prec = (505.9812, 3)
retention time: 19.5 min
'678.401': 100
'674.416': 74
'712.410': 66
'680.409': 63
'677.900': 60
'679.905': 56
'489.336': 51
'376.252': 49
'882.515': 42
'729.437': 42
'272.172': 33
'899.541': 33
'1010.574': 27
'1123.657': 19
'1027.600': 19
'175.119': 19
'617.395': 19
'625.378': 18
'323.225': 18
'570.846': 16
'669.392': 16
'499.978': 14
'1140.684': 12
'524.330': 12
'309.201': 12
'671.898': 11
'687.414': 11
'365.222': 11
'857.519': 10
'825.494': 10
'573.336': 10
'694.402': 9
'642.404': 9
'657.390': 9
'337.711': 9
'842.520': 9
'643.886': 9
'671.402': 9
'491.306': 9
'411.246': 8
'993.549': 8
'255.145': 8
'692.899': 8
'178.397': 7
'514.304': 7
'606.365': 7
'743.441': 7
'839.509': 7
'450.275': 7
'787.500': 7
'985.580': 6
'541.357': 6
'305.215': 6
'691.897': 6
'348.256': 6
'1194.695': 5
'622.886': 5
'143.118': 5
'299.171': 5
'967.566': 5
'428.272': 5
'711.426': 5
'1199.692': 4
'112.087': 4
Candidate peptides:
#1 [TMTpro]-ALQGISTLRPR 99%
Modifications: a TMTpro tag on the N-terminus
Molecular formula: C60[13C]7H119N19[15N]2O18
Monoisotopic mass: 1514.9218 Da
Mass error: +0.0 ppm
Explained intensity: 59%
Cleavages seen: 10 of 10
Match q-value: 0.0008
Residues the ladder does not order: none
Fragment assignments:
* 175.119 = y1
* 272.172 = y2
* 428.272 = y3
* 541.357 = y4
* 642.404 = y5
* 729.437 = y6
* 365.222 = y6++
* 842.520 = y7
* 899.541 = y8
* 450.275 = y8++
* 1027.600 = y9
* 514.304 = y9++
* 1140.684 = y10
* 570.846 = y10++
* 376.252 = b1
* 489.336 = b2
* 617.395 = b3
* 674.416 = b4
* 787.500 = b5
* 622.886 = b9++
* 255.145 = y2-NH3
* 411.246 = y3-NH3
* 524.330 = y4-NH3
* 625.378 = y5-NH3
* 711.426 = y6-H2O
* 712.410 = y6-NH3
* 825.494 = y7-NH3
* 882.515 = y8-NH3
* 1010.574 = y9-NH3
* 1123.657 = y10-NH3
* 657.390 = b4-NH3
* 348.256 = a1
* 499.978 = precursor-H2O+++
* 299.171 = internal LQG
* 112.087 = immonium R-NH3
* 305.215 = whole tag

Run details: The sample originates from Saccharomyces cerevisiae. Experimental condition: strain: W303; material: cells; genotype: wild type; medium: YEPD (yeast extract, peptone, glucose); method: TMT isobaric labelling. The peptides come from proteins digested with trypsin. Which fragmentation method? HCD.